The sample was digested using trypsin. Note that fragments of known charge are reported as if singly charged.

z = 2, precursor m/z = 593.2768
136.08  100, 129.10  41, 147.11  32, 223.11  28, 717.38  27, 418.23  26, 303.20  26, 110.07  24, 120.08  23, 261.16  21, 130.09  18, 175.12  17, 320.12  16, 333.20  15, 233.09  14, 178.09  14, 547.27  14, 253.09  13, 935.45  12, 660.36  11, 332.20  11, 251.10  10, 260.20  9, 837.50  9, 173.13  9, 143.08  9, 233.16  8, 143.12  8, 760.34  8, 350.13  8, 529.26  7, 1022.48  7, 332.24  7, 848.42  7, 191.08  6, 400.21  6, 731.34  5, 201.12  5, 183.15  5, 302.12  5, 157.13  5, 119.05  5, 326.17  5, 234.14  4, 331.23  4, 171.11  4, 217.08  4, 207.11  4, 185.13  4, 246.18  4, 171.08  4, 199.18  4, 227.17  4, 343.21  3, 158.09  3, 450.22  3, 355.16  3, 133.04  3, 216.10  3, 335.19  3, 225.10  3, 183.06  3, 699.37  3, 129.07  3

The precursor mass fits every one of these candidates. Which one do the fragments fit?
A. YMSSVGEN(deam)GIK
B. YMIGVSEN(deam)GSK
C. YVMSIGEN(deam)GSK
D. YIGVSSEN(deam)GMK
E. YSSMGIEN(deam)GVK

Answer: E
How many b and y ions does each candidate match? 4 for A, 3 for B, 3 for C, 2 for D and 11 for E.

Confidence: 0.99
Peak identities: 147.11 is y1, 246.18 is y2, 303.20 is y3, 418.23 is y4, 547.27 is y5, 660.36 is y6, 717.38 is y7, 848.42 is y8, 935.45 is y9, 1022.48 is y10, 251.10 is b2, 129.10 is y1-H2O, 130.09 is y1-NH3, 529.26 is y5-H2O, 699.37 is y7-H2O, 233.09 is b2-H2O, 320.12 is b3-H2O, 223.11 is a2, 143.12 is int GI-CO, 171.11 is int GI, 136.08 is immonium Y